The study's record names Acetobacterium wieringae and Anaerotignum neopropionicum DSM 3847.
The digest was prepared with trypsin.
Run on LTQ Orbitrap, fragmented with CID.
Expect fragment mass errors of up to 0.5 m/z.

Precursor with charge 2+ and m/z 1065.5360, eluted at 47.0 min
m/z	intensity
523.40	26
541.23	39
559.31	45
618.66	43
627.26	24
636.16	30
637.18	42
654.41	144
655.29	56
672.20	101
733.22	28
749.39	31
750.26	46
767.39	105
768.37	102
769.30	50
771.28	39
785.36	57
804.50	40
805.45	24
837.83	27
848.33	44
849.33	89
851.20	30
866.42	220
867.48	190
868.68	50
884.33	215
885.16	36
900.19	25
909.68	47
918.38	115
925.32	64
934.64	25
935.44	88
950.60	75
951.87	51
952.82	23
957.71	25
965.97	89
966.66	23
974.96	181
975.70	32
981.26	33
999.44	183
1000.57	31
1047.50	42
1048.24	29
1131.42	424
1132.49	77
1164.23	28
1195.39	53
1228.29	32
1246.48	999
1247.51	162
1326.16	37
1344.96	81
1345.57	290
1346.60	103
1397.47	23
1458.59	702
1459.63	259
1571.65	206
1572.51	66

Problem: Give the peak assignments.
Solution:
1246.48	y11
1458.59	y13
1131.42	y10
1345.57	y12
1459.63	y13 M+1
866.42	b8-H2O
884.33	b8
1571.65	y14
999.44	b9
974.96	b18 2+
1247.51	y11 M+1
918.38	b17 2+
767.39	b7-H2O
1346.60	y12 M+1
672.20	b6
935.44	y8
1132.49	y10 M+1
1572.51	y14 M+1
785.36	b7
559.31	b5
541.23	b5-H2O
885.16	b8 M+1
1000.57	b9 M+1
733.22	y6

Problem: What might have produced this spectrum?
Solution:
1) TETNLILVDPVMADHGELY: highly likely, 90%

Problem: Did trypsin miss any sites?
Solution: None.

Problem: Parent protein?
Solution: pyridoxal kinase (pdxK, A0A1F2PF24, Acetobacterium wieringae), residues 103 to 121 (shared; other genes: 2).